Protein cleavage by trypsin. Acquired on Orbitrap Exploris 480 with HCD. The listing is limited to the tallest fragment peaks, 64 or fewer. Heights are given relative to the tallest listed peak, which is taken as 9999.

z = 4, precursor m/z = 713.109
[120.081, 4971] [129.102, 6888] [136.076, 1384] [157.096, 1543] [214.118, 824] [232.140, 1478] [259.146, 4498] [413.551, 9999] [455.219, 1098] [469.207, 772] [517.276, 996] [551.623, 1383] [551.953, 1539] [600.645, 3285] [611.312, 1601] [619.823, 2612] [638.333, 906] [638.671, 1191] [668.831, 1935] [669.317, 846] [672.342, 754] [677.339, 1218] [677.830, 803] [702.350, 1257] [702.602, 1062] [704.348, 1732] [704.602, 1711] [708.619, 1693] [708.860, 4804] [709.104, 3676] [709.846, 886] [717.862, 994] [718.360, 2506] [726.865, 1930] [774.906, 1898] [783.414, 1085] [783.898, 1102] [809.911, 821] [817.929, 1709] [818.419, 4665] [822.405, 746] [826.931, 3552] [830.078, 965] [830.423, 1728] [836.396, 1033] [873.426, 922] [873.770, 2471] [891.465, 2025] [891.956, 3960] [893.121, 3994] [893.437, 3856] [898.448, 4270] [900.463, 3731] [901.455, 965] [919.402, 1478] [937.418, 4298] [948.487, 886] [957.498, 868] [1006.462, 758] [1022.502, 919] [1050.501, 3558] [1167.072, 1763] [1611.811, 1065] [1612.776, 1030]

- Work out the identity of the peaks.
  y2 232.140, y4++ 259.146, y10++ 619.823, y10+++ 413.551, y11++ 677.339, y12++ 726.865, y13++ 783.414, y14++ 826.931, y14+++ 551.623, y15++ 900.463, y15+++ 600.645, y16+++ 638.333, y23+++ 898.448, b2 157.096, b3 214.118, b9 937.418, b9++ 469.207, b10 1050.501, b21++ 1167.072, b22+++ 830.423, b23+++ 873.426, y7-NH3++ 455.219, y10-NH3++ 611.312, y11-NH3++ 668.831, y12-H2O++ 717.862, y12-NH3++ 718.360, y13-NH3++ 774.906, y14-H2O++ 817.929, y14-NH3++ 818.419, y15-H2O++ 891.465, y15-NH3++ 891.956, y16-NH3++ 948.487, b9-H2O 919.402, a2 129.102, a10 1022.502, parent-NH3++++ 708.860, imm. F 120.081, imm. Y 136.076, y14+++ iso1 551.953, y16+++ iso1 638.671, parent-NH3++++ iso1 709.104

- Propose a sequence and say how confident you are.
  1. GVGMGRDYTIFSLVDGRVFFDREGR (confidence 0.99)

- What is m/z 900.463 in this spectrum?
  m/z: 900.463 | Ion: y15++ | Description: the last 15 residues (FSLVDGRVFFDREGR), charge 2+